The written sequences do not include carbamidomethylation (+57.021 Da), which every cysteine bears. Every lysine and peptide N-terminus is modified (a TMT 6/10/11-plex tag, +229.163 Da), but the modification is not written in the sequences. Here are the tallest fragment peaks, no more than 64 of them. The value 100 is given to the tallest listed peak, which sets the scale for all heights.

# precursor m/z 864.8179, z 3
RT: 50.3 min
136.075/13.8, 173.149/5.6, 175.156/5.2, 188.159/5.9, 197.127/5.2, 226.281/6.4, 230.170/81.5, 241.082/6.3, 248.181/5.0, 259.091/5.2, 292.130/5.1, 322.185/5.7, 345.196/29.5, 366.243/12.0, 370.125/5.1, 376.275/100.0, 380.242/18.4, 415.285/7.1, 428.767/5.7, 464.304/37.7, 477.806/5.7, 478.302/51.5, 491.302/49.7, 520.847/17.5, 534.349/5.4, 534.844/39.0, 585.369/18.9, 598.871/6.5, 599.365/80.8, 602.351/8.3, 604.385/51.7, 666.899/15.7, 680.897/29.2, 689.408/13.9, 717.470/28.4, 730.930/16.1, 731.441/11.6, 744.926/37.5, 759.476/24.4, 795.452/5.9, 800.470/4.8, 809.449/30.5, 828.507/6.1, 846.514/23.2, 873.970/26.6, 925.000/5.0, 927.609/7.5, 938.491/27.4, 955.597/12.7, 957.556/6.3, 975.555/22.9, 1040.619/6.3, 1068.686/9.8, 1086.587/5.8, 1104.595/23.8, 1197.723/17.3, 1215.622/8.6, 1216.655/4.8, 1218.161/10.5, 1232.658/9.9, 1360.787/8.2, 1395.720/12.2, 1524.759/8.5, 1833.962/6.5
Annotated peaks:
y1+: 376.28
y2+: 491.30
y3+: 604.39
y4+: 717.47
y5+: 846.51
y6+: 975.56
y7+: 1104.60
y8+: 1232.66
y9+: 1395.72
y10+: 1524.76
y13+: 1833.96
b1+: 345.20
b3+: 759.48
b3++: 380.24
b4++: 428.77
b5+: 955.60
b5++: 478.30
b6+: 1068.69
b6++: 534.84
b7+: 1197.72
b7++: 599.37
b8+: 1360.79
b8++: 680.90
b9++: 744.93
b10++: 809.45
b11++: 873.97
b12++: 938.49
y5-H2O+: 828.51
y7-H2O+: 1086.59
y8-NH3+: 1215.62
int(PV): 197.13
int(EE-H2O): 241.08
int(EE): 259.09
int(YQ): 292.13
int(GK): 415.29
immonium Y: 136.08
tag ion: 230.17
ID: DGKPVIEYQEEELLDK
Conf.: firm, 99%
Other contenders: nothing close
Calculated mass: 2591.4303 Da | Bonds covered: 14 of 15 | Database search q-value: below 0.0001 | Source protein: Vacuolar fusion protein CCZ1 homolog (CCZ1, P86791) | Taxon: Homo sapiens | Precursor neutral mass: 2591.432 Da

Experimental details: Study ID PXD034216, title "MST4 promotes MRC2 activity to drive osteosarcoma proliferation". Organism: Homo sapiens. Sample conditions: strain: SaOS-2; material: osteosarcoma cells; tmt mix: MST4 overexpression and empty vector control, three replicates each. Protease used: trypsin. Setup: Orbitrap Fusion, HCD.